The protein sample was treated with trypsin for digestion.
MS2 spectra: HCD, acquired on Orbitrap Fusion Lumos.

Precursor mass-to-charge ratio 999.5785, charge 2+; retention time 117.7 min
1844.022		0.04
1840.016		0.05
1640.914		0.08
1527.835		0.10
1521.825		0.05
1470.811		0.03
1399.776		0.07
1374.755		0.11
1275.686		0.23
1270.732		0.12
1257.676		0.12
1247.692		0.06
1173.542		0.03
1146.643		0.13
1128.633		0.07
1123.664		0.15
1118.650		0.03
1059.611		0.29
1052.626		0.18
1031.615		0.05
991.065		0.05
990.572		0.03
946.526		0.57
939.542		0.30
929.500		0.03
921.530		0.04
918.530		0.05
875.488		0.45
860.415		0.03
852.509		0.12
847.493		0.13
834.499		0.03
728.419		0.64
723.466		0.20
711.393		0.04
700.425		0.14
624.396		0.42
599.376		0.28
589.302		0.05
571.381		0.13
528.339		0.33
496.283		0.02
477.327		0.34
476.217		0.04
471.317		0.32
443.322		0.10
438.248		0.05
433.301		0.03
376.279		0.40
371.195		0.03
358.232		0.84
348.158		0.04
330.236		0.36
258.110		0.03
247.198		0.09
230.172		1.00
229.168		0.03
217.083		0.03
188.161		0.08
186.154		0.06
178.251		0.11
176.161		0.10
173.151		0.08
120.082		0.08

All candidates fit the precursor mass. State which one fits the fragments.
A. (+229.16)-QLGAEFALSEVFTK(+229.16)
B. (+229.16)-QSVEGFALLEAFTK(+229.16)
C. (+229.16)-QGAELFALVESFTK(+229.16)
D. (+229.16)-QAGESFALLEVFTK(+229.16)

The answer is A, (+229.16)-QLGAEFALSEVFTK(+229.16). Matching the b and y ions to the spectrum gives 25 for A, 7 for B, 15 for C and 11 for D.

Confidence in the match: firm, 99%
Fragment assignments: immonium F at 120.08; int. SE at 217.08; whole tag at 230.17; int. GAE at 258.11; a1 at 330.24; int. AEF at 348.16; b1 at 358.23; int. LGAE at 371.20; y1 at 376.28; a2 at 443.32; b2 at 471.32; y2 at 477.33; b3 at 528.34; a4 at 571.38; b4 at 599.38; y3 at 624.40; a5 at 700.43; b5-NH3 at 711.39; y4 at 723.47; b5 at 728.42; y5-H2O at 834.50; a6 at 847.49; y5 at 852.51; b6 at 875.49; a7 at 918.53; y6-H2O at 921.53; b7-NH3 at 929.50; y6 at 939.54; b7 at 946.53; prec-H2O(2+) at 990.57; prec-NH3(2+) at 991.07; a8 at 1031.62; y7 at 1052.63; b8 at 1059.61; a9 at 1118.65; y8 at 1123.66; b9-H2O at 1128.63; b9 at 1146.64; a10 at 1247.69; b10-H2O at 1257.68; y9 at 1270.73; b10 at 1275.69; b11 at 1374.76; y10 at 1399.78; y11 at 1470.81; b12 at 1521.83; y12 at 1527.84; y13 at 1640.91